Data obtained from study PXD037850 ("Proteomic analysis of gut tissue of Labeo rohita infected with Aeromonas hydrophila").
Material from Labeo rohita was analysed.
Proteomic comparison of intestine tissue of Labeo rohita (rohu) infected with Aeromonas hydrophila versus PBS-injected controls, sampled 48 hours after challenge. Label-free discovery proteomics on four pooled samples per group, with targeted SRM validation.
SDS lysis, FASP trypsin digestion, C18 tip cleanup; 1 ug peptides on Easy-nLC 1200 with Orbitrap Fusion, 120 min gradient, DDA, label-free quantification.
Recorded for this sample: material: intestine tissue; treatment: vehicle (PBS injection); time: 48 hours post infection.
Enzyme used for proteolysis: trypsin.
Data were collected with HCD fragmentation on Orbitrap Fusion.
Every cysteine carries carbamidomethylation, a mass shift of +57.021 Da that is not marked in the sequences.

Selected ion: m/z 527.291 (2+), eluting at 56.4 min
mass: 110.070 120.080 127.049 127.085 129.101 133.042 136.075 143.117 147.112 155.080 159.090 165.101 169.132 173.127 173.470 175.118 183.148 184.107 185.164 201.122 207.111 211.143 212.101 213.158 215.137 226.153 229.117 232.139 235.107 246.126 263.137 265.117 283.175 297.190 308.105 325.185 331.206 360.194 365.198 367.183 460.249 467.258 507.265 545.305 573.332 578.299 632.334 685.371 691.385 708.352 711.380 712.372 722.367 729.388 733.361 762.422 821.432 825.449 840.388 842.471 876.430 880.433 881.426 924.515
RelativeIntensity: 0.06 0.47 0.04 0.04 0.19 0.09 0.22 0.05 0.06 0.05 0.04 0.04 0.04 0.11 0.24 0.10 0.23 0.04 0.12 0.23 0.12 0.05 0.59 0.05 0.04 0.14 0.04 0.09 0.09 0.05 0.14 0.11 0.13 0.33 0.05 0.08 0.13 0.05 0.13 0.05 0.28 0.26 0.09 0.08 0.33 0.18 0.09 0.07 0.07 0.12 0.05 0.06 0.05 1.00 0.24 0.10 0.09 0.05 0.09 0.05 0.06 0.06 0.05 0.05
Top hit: GGPLPSGPKPF
Probability correct: 99%
Mods: none
Elemental formula: C50H76N12O13
Matched intensity: 41%
Backbone bonds with an ion: 5 of 10
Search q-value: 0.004
Protein match: Adenylyl cyclase-associated protein (H4Q32_006205, A0ABQ8LQF4)
Neutral mass: 1052.567 Da
Termini: one end was not made by the enzyme
Fragment ions: [(120.080, "immonium F"), (184.107, "a3"), (212.101, "b3"), (263.137, "y2"), (283.175, "int GPK"), (297.190, "a4"), (325.185, "b4"), (365.198, "y7^2"), (467.258, "int PSGPK"), (545.305, "y5"), (632.334, "y6"), (711.380, "y7-H2O"), (729.388, "y7"), (825.449, "y8-NH3"), (842.471, "y8")]